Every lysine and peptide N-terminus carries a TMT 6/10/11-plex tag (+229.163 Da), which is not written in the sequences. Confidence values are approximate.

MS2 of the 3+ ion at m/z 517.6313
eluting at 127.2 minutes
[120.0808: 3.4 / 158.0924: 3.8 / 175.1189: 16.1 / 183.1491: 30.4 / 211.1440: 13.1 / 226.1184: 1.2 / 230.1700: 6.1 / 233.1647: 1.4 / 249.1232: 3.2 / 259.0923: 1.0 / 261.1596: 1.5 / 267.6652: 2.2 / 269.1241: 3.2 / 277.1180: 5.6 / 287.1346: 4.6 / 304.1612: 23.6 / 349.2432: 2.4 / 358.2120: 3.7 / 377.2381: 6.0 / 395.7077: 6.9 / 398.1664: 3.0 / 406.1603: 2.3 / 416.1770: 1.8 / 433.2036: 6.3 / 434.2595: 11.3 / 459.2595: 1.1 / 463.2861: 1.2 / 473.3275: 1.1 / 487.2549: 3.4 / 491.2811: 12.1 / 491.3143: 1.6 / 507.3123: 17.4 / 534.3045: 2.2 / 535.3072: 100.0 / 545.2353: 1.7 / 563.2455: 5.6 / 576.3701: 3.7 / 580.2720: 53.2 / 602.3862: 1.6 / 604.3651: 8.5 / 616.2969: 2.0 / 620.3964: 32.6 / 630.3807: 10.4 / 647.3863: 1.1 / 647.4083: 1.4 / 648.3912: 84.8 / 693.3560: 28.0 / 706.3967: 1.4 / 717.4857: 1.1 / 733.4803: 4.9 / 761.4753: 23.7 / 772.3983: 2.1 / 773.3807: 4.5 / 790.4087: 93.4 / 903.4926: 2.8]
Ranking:
  FGTILPIFEER, probability 99%
Modified residues: only the fixed ones
Backbone bonds with an ion: 10 of 10
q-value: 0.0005
From protein: Putative alpha-L-fucosidase (Fuca, Q9VTJ4)
Location: 342-352
Measured neutral mass: 1549.872 Da
Order taken from the database: none
Peaks accounted for: 175.1189 (y1 +R), 304.1612 (y2 +E), 433.2036 (y3 +E), 580.2720 (y4 +F), 693.3560 (y5 +I), 790.4087 (y6 +P), 395.7077 (y6^2), 903.4926 (y7 +L), 377.2381 (b1 +F), 434.2595 (b2 +G), 535.3072 (b3 +T), 648.3912 (b4 +I), 761.4753 (b5 +L), 158.0924 (y1-NH3), 287.1346 (y2-NH3), 416.1770 (y3-NH3), 563.2455 (y4-NH3), 772.3983 (y6-H2O), 773.3807 (y6-NH3), 630.3807 (b4-H2O), 349.2432 (a1), 507.3123 (a3), 620.3964 (a4), 733.4803 (a5), 183.1491 (internal LP-CO), 211.1440 (internal LP), 233.1647 (internal IF-CO), 249.1232 (internal FE-CO), 259.0923 (internal EE), 261.1596 (internal IF), 277.1180 (internal FE), 358.2120 (internal PIF), 406.1603 (internal FEE), 487.2549 (internal PIFE), 616.2969 (internal PIFEE), 120.0808 (imm(F)), 230.1700 (whole tag)

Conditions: The material is from Drosophila melanogaster. Digestion: trypsin. Setup: Orbitrap Fusion, HCD.